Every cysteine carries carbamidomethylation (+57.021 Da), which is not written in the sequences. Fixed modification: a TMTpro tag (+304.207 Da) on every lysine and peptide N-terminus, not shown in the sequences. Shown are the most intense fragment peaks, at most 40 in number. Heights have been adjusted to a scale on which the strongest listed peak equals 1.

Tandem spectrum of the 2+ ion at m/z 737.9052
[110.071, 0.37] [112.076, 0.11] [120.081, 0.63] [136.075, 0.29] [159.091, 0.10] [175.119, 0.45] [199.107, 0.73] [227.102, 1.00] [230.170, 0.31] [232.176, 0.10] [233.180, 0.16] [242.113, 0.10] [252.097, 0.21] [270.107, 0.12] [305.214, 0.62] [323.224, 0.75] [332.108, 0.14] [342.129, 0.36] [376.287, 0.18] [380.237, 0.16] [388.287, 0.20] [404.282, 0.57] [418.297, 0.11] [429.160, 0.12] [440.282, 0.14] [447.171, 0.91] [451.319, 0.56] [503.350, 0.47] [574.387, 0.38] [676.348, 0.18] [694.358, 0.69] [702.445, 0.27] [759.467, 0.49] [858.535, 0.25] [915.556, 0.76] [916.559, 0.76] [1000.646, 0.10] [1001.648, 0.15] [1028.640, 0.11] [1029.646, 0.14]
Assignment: VVAQGVGIPEDS, secure, 99%
Mods: only the fixed ones; Molecular formula: C58[13C]7H108N14[15N]2O22; Precursor mass error: -2.8 ppm; Share of listed intensity explained: 47%; Neutral mass: 1473.796 Da; Specificity: one end was not made by the enzyme; Residues the ladder does not order: P9-S12
Peak identities: [(305.214, "intact tag"), (332.108, "y(3)-H2O"), (342.129, "int. PED"), (376.287, "a(1)"), (404.282, "b(1)"), (429.160, "y(4)-H2O"), (447.171, "y(4)"), (503.350, "b(2)"), (574.387, "b(3)"), (702.445, "b(4)"), (759.467, "b(5)"), (858.535, "b(6)"), (915.556, "b(7)"), (916.559, "b(7) 13C"), (1000.646, "a(8)"), (1028.640, "b(8)"), (1029.646, "b(8) 13C")]

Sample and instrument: The sample is from Homo sapiens. The digest was prepared with trypsin. Fragmentation: HCD; instrument: Orbitrap Exploris 480.